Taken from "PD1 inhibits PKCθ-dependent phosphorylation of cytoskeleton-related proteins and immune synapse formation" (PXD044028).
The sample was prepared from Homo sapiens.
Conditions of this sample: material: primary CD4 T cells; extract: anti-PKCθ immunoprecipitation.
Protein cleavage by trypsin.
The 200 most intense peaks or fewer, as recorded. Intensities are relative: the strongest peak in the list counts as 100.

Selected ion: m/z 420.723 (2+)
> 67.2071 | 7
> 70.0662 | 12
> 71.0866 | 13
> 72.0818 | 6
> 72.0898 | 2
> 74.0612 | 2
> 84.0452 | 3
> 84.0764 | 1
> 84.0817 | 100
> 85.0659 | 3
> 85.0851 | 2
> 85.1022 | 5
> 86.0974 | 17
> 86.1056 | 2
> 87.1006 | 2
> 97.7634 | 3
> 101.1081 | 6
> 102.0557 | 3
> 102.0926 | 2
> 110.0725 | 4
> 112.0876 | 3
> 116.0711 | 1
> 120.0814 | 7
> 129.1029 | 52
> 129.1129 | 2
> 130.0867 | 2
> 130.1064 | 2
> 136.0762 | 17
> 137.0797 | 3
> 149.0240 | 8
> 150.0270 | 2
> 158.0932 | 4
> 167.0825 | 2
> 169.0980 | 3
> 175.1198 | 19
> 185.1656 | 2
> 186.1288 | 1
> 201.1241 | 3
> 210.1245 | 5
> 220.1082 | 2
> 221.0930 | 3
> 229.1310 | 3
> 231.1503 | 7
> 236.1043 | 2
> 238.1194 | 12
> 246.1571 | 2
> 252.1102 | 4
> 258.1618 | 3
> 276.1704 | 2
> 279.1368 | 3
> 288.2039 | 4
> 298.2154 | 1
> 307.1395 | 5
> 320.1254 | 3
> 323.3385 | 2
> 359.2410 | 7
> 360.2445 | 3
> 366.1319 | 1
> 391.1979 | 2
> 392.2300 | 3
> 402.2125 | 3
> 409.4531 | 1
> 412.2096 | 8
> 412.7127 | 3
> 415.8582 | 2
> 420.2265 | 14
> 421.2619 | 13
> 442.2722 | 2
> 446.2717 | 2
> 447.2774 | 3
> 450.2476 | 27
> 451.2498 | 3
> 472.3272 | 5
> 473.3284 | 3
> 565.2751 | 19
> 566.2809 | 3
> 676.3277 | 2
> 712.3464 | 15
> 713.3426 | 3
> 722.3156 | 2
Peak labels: 175.1198 -> y1, 246.1571 -> y2, 450.2476 -> y4, 565.2751 -> y5, 712.3464 -> y6, 276.1704 -> b2, 391.1979 -> b3, 158.0932 -> y1-NH3, 229.1310 -> y2-NH3, 258.1618 -> b2-H2O, 101.1081 -> a1, 412.2096 -> p-NH3^2+, 320.1254 -> internal FDG, 84.0817 -> imm. K-NH3, 112.0876 -> imm. R-NH3, 120.0814 -> imm. F, 129.1129 -> imm. R, 85.0851 -> imm. K-NH3 M+1, 412.7127 -> p-NH3^2+ M+1, 451.2498 -> y4 M+1, 566.2809 -> y5 M+1
Best candidate: KFDGFAR (99%)
Bond coverage: 5 of 6 | Protein match: Unconventional myosin-If (MYO1F, O00160) | Residues: 692-698 | Protein's organism: Homo sapiens | Order not fixed by the main ion series: G4-F5